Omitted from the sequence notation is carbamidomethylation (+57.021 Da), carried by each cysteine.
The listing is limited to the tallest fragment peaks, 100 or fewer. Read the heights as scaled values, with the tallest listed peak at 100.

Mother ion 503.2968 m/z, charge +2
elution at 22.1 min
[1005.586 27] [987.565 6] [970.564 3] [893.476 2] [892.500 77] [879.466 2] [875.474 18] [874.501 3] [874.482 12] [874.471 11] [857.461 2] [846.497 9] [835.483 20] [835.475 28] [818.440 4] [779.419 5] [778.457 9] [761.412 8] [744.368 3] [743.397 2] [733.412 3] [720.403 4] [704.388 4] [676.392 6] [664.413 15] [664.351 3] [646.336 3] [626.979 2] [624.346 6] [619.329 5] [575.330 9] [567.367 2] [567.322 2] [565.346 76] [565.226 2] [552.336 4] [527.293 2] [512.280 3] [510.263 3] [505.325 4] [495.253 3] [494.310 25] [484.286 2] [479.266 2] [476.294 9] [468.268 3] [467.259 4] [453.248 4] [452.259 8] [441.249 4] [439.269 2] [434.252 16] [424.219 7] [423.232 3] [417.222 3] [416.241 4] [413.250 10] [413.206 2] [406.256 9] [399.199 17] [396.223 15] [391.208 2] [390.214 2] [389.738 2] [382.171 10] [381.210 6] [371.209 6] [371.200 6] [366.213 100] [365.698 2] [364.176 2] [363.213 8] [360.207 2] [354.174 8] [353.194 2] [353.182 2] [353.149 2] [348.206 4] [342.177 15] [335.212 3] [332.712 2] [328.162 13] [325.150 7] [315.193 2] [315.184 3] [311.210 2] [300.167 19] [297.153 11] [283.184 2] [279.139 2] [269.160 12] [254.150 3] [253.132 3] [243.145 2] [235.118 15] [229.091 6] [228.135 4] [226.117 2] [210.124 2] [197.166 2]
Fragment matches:
269.160: y2 +HI
366.213: y3 +P
494.310: y4 +K
565.346: y5 +A
664.413: y6 +V
332.712: y6^2
778.457: y7 +N
389.738: y7^2
835.475: y8 +G
892.500: y9 +G
228.135: b3 +LGG
342.177: b4 +N
441.249: b5 +V
512.280: b6 +A
874.482: b9 +KPH
348.206: y3-H2O
818.440: y8-NH3
875.474: y9-NH3
210.124: b3-H2O
325.150: b4-NH3
423.232: b5-H2O
424.219: b5-NH3
495.253: b6-NH3
720.403: b8-NH3
360.207: b8-H2O^2
857.461: b9-NH3
413.250: a5
484.286: a6
846.497: a9
1005.586: precursor
229.091: internal-GGN
235.118: internal-PH
328.162: internal-GGNV
363.213: internal-KPH
434.252: internal-AKPH
Proposed sequence: LGGNVAKPHI (confident)
PTMs: none
Bond coverage: 9 of 9
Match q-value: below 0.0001
Protein match: Uncharacterized protein (CCNA_03515, A0A0H3CCG4)
Residues: 44-53
Organism: Caulobacter vibrioides
Observed mass: 1004.579 Da

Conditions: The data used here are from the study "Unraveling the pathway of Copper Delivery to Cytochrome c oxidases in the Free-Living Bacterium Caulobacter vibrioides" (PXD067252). organism=Caulobacter vibrioides NA1000. The sample: strain: NA1000; material: whole cells. Proteolytic enzyme: trypsin. Note that the instrument was timsTOF Pro.